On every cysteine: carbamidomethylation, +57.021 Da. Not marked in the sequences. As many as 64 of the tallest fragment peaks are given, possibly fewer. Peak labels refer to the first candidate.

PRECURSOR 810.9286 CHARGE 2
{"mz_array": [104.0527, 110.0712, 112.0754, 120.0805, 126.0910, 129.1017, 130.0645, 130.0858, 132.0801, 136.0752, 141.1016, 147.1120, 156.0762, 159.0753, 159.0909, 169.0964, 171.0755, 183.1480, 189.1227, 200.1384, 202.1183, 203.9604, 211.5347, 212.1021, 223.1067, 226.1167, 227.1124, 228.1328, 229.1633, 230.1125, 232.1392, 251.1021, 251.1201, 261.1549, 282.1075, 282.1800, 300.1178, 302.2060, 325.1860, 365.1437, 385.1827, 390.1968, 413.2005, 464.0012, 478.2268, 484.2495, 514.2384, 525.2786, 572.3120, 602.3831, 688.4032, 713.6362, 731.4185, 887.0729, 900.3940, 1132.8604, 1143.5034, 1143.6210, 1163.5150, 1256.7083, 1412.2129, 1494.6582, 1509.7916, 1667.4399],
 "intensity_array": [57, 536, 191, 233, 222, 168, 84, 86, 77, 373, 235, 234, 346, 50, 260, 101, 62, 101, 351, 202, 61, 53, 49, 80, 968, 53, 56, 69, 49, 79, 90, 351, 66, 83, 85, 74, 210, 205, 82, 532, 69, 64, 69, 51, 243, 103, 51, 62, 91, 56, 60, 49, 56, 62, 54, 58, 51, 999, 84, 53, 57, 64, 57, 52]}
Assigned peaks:
y1 +K 147.11
y5 602.38
y6 +E 731.42
y10 1143.62
y10^2 572.31
y11 +L 1256.71
b2 +SY 251.10
b3 +N 365.14
b4 +L 478.23
y1-H2O 129.10
y1-NH3 130.09
a2 223.11
NL-CO internal 200.14
QT-CO internal 202.12
QT-H2O internal 212.10
NL internal 228.13
QT internal 230.11
PSD-H2O internal 282.11
PSD internal 300.12
NLP internal 325.19
LPSD internal 413.20
Y immonium 136.08
Assignment: SYNLPSDIEIQTLK, probability 90%
Elemental formula: C72H117N17O25; Share of listed intensity explained: 52%; Backbone bonds with an ion: 6 of 13; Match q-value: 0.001; Protein match: Bm9080 (Bm18077, A0A0K0JY14); Protein positions: 84-97; Taxon: Brugia malayi; Measured neutral mass: 1619.843 Da

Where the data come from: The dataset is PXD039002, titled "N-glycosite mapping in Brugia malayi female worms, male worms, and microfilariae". Taxonomy: Brugia malayi. Experimental condition: material: whole worms; time: adult female; treatment: PNGase F deglycosylation in 18O water; extract: total tryptic peptides (no enrichment). Digested with trypsin. The instrument in this experiment was Q Exactive; ions were fragmented by HCD.